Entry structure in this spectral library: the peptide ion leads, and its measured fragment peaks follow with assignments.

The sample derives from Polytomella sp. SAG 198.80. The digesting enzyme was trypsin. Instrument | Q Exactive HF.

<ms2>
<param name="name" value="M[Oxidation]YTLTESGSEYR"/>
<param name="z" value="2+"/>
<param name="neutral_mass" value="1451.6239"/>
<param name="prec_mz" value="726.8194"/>
<mz>129.102 136.075 147.113 175.119 187.144 210.025 215.139 218.149 219.116 247.108 262.151 283.110 311.106 338.180 394.143 412.152 446.274 456.206 471.226 475.200 486.257 570.356 577.311 603.272 611.266 698.307 710.338 718.749 732.394 739.292 827.355 861.440 866.380 928.402 940.356 957.473 975.507 994.449 1041.472 1051.462 1108.482 1136.498 1142.519 1205.535 1219.527 1235.573</mz>
<intensity>0.032 0.012 0.011 0.035 0.027 0.013 0.014 0.015 0.072 0.020 0.011 0.026 0.032 0.019 0.017 0.021 0.014 0.013 0.011 0.012 0.012 0.020 0.036 0.174 0.018 0.053 0.032 0.025 0.044 0.023 0.125 0.081 0.038 0.291 0.038 0.042 0.059 0.088 0.119 0.164 0.469 0.295 0.258 1.000 0.066 0.193</intensity>
<ion>"" "imm Y" "" "y1" "" "" "" "" "" "b2-CH4SO" "" "a2" "b2" "y2" "b3-H2O" "b3" "" "" "" "" "" "" "" "" "" "y6" "" "" "" "" "y7" "" "" "y8" "" "" "" "" "y9" "" "" "" "y10" "" "" ""</ion>
</ms2>
Assignment confidence: 99%

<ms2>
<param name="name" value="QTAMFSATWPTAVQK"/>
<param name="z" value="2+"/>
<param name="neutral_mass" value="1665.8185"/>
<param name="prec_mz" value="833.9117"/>
<mz>120.080 129.102 136.075 147.112 175.118 210.024 212.102 215.138 228.133 230.112 258.142 270.143 275.169 283.139 301.149 339.164 341.216 369.211 374.237 415.161 423.194 445.274 485.252 497.271 520.228 548.263 555.294 565.270 573.773 609.281 632.269 640.314 643.372 648.294 709.339 720.314 728.359 736.343 741.368 750.358 758.385 765.337 769.361 802.340 814.398 820.370 829.451 842.404 862.404 871.447 878.389 961.465 967.458 992.453 1001.526 1006.446 1018.525 1041.550 1053.487 1082.530 1088.557 1114.511 1154.564 1235.628</mz>
<intensity>0.118 0.086 0.101 0.048 0.060 0.045 0.058 0.041 0.041 0.107 0.067 0.050 0.056 0.143 0.077 0.200 0.047 0.063 0.058 0.068 0.044 0.082 0.096 0.071 0.054 0.056 0.097 0.070 0.060 0.073 0.071 0.132 1.000 0.084 0.074 0.101 0.079 0.078 0.107 0.085 0.089 0.102 0.096 0.184 0.357 0.241 0.257 0.212 0.887 0.288 0.335 0.176 0.129 0.223 0.172 0.153 0.228 0.189 0.152 0.795 0.645 0.220 0.175 0.323</intensity>
<ion>"imm F" "y1-H2O" "" "y1" "" "" "b2-H2O" "" "" "b2" "y2-NH3" "internal PTA" "y2" "b3-H2O" "b3" "" "" "internal PTAV" "y3" "b4-NH3" "" "y4" "" "internal PTAVQ" "" "" "" "" "" "" "" "" "y6" "" "" "" "" "" "" "" "" "" "" "" "" "" "y7" "" "" "" "" "" "" "" "y9" "b9-H2O" "" "" "" "" "y10" "" "" "y11"</ion>
</ms2>
Assignment confidence: 99%